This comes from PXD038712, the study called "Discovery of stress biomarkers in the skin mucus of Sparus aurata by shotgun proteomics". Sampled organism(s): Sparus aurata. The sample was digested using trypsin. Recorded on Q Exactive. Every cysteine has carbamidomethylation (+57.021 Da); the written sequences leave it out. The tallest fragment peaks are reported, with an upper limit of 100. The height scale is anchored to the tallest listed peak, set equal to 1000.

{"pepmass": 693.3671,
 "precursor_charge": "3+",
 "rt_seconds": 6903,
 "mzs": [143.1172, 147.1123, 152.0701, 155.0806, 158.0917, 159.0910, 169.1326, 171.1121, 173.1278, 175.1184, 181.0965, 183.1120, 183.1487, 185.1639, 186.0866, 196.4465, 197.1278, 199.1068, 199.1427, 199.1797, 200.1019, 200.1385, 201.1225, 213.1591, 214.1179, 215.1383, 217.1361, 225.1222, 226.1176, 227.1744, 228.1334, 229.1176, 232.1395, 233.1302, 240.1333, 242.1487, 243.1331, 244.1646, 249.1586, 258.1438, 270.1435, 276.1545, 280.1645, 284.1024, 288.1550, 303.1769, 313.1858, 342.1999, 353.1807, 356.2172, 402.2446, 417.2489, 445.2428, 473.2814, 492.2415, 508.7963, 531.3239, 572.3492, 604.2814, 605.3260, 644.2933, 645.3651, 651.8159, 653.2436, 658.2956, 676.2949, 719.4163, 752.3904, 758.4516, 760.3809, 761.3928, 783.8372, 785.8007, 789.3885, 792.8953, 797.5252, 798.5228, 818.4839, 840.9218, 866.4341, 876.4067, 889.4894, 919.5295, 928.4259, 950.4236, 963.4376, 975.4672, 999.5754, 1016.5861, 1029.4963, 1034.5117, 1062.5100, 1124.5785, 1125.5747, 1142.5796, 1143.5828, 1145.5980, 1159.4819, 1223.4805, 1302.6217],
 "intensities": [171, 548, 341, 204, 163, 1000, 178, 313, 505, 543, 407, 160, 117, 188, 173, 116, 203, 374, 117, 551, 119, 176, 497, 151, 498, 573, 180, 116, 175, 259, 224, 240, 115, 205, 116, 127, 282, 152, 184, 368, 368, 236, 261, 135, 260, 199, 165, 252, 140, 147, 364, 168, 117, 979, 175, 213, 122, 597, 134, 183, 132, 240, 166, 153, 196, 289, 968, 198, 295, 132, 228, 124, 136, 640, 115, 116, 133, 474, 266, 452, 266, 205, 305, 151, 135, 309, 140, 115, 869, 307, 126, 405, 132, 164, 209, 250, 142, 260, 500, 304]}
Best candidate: IKAEYEGDGVPTVFVAVAGR [confident]
Modified residues: none
Molecular formula: C94H148N24O29
Explained intensity: 28%
Backbone bonds with an ion: 12 of 19
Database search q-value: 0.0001
Protein's organism: Sparus aurata
Neutral mass: 2077.079 Da
Order not fixed by the main ion series: I1-Y5, E6-G9
Peak annotations: {"158.0917": "y1-NH3", "175.1184": "y1", "228.1334": "VAG internal", "232.1395": "y2", "242.1487": "AVA internal", "303.1769": "y3", "402.2446": "y4", "417.2489": "VFVA internal", "445.2428": "PTVF internal", "473.2814": "y5", "492.2415": "KAEY internal", "508.7963": "y10++", "572.3492": "y6", "605.3260": "b5", "719.4163": "y7", "818.4839": "y8", "919.5295": "y9", "963.4376": "b9", "1016.5861": "y10", "1034.5117": "a10", "1062.5100": "b10"}